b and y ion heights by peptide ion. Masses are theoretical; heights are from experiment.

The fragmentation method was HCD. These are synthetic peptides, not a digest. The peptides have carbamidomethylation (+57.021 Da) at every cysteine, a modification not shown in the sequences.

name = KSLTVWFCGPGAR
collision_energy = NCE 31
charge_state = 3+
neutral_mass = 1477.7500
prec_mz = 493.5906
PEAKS
175.119 Th / 20 "y1"; 200.619 Th / 17 "y4²⁺"; 216.134 Th / 5 "b2"; 246.156 Th / 2 "y2"; 303.178 Th / 13 "y3"
309.145 Th / 12 "y6²⁺"; 329.218 Th / 3 "b3"; 358.211 Th / 4 "b6²⁺"; 382.679 Th / 6 "y7²⁺"; 400.230 Th / 43 "y4"
430.266 Th / 6 "b4"; 457.252 Th / 100 "y5"; 529.334 Th / 31 "b5"; 617.282 Th / 84 "y6"; 715.414 Th / 35 "b6"
764.351 Th / 29 "y7"; 862.482 Th / 13 "b7"; 950.430 Th / 3 "y8"; 1022.513 Th / 2 "b8"

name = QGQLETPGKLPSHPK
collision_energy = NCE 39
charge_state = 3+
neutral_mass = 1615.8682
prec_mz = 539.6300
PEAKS
147.113 Th / 49 "y1"; 186.087 Th / 29 "b2"; 244.166 Th / 100 "y2"; 314.146 Th / 6 "b3"; 381.224 Th / 18 "y3"
403.748 Th / 4 "y7²⁺"; 432.259 Th / 7 "y8²⁺"; 468.257 Th / 7 "y4"; 480.785 Th / 25 "y9²⁺"; 531.309 Th / 7 "y10²⁺"
565.309 Th / 65 "y5"; 595.830 Th / 3 "y11²⁺"; 678.393 Th / 17 "y6"; 806.488 Th / 4 "y7"; 863.510 Th / 16 "y8"
960.562 Th / 19 "y9"

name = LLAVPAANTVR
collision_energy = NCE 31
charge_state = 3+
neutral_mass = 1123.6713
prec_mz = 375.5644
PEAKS
175.119 Th / 83 "y1"; 227.175 Th / 48 "b2"; 274.187 Th / 25 "y2"; 298.213 Th / 57 "b3"; 364.706 Th / 8 "y7²⁺"
375.235 Th / 100 "y3"; 397.281 Th / 24 "b4"; 489.278 Th / 23 "y4"; 494.334 Th / 5 "b5"; 560.315 Th / 19 "y5"
631.352 Th / 11 "y6"; 728.405 Th / 9 "y7"

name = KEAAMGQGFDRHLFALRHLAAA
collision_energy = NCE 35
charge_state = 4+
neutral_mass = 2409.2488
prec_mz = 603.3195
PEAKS
161.092 Th / 100 "y2"; 232.129 Th / 9 "y3"; 258.145 Th / 30 "b2"; 294.644 Th / 4 "b6²⁺"; 329.182 Th / 23 "b3"
400.219 Th / 38 "b4"; 443.544 Th / 6 "b12³⁺"; 481.238 Th / 4 "b13³⁺"; 482.272 Th / 10 "y5"; 531.260 Th / 17 "b5"
588.281 Th / 15 "b6"; 596.282 Th / 11 "b11²⁺"; 627.339 Th / 4 "y17³⁺"; 643.669 Th / 19 "b17³⁺"; 664.812 Th / 27 "b12²⁺"
688.407 Th / 18 "y12²⁺"; 689.355 Th / 27 "b18³⁺"; 721.354 Th / 19 "b13²⁺"; 727.050 Th / 5 "b19³⁺"; 745.921 Th / 7 "y13²⁺"
751.457 Th / 13 "y7"; 819.455 Th / 10 "y14²⁺"; 822.494 Th / 28 "y8"; 847.966 Th / 37 "y15²⁺"; 886.949 Th / 5 "b16²⁺"
911.995 Th / 13 "y16²⁺"; 940.506 Th / 37 "y17²⁺"; 969.563 Th / 26 "y9"; 1006.026 Th / 15 "y18²⁺"; 1041.544 Th / 8 "y19²⁺"

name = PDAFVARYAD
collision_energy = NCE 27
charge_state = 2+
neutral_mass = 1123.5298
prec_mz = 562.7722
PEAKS
134.045 Th / 6 "y1"; 205.082 Th / 6 "y2"; 213.087 Th / 100 "b2"; 284.124 Th / 91 "b3"; 368.145 Th / 4 "y3"
379.203 Th / 11 "b7²⁺"; 421.214 Th / 1 "y7²⁺"; 431.193 Th / 43 "b4"; 456.732 Th / 1 "y8²⁺"; 460.735 Th / 24 "b8²⁺"
496.253 Th / 39 "b9²⁺"; 524.246 Th / 17 "y4"; 530.261 Th / 17 "b5"; 595.283 Th / 87 "y5"; 601.298 Th / 4 "b6"
694.352 Th / 91 "y6"; 757.399 Th / 7 "b7"; 841.420 Th / 64 "y7"; 912.457 Th / 88 "y8"; 920.462 Th / 5 "b8"
991.500 Th / 3 "b9"; 1027.484 Th / 69 "y9"

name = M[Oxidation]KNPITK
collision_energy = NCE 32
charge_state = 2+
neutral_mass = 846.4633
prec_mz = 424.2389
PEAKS
147.113 Th / 64 "y1"; 248.160 Th / 100 "y2"; 276.138 Th / 28 "b2"; 350.721 Th / 8 "y6²⁺"; 351.186 Th / 4 "b6²⁺"
361.245 Th / 6 "y3"; 390.181 Th / 49 "b3"; 458.297 Th / 65 "y4"; 487.233 Th / 13 "b4"; 572.340 Th / 79 "y5"
600.317 Th / 18 "b5"; 700.435 Th / 16 "y6"; 701.365 Th / 5 "b6"